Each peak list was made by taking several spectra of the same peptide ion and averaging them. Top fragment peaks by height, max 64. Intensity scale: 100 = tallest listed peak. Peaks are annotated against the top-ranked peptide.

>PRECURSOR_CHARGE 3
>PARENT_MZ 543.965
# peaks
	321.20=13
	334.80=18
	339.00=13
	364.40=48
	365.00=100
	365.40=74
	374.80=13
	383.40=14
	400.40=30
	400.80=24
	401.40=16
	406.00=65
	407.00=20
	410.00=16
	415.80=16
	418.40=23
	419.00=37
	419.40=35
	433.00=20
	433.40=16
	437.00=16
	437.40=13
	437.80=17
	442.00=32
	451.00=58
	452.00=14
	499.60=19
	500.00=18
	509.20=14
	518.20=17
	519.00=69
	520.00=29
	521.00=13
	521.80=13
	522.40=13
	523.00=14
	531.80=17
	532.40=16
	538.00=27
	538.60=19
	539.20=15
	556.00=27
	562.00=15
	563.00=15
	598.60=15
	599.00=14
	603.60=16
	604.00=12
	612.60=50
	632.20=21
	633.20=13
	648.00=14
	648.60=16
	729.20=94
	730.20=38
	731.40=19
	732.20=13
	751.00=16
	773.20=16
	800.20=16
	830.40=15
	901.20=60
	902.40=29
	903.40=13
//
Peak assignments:
339.00 → b3
365.00 → y6^2
400.80 → y7^2
406.00 → y3
407.00 → y3 M+1
415.80 → b8^2
451.00 → b9^2
499.60 → b10^2
509.20 → b5
519.00 → y4
520.00 → y4 M+1
612.60 → b12^2
632.20 → y5
729.20 → y6
730.20 → y6 M+1
800.20 → y7
901.20 → b9
ID: KPIGLSSM(ox)APLLAC(cam)R [0.99]
Intensity explained: 43% | Backbone bonds with an ion: 7 of 14 | From protein: ES1 protein, mitochondrial (es1, Q90257) | Protein positions: 168-182 | Stretches of unproven order: K1-I3, G4-L5, S6-M8, A13-R15

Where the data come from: Sample origin: Danio rerio. Fragmentation was carried out by CID. The fragment scans are low resolution (about ±0.5 m/z).